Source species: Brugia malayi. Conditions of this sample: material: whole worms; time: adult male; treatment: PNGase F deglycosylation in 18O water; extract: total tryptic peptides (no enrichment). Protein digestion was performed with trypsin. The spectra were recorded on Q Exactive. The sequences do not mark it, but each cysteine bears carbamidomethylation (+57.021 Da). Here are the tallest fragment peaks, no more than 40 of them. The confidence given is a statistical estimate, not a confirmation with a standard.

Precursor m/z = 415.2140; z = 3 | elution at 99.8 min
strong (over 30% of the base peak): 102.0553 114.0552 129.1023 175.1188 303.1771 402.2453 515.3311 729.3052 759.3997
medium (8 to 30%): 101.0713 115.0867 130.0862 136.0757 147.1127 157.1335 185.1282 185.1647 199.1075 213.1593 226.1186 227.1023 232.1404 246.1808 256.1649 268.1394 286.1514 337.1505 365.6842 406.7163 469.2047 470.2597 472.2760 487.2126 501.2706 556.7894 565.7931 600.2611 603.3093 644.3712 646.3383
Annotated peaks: 101.0713 imm. Q, 102.0553 imm. E, 114.0552 b1, 175.1188 y1, 185.1647 internal-LV-28, 213.1593 internal-LV, 286.1514 y2-17, 303.1771 y2, 402.2453 y3, 470.2597 internal-ELVQ, 487.2126 internal-ENKD, 501.2706 y8^2+, 515.3311 y4, 556.7894 y9-18^2+, 565.7931 y9^2+, 600.2611 b5, 644.3712 y5, 729.3052 b6, 759.3997 y6
Best match: (+42.01)-AENKDELVQR - 0.99
Calculated mass: 1242.6204 Da
Precursor error: -0.2 ppm
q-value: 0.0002
Neutral mass: 1242.620 Da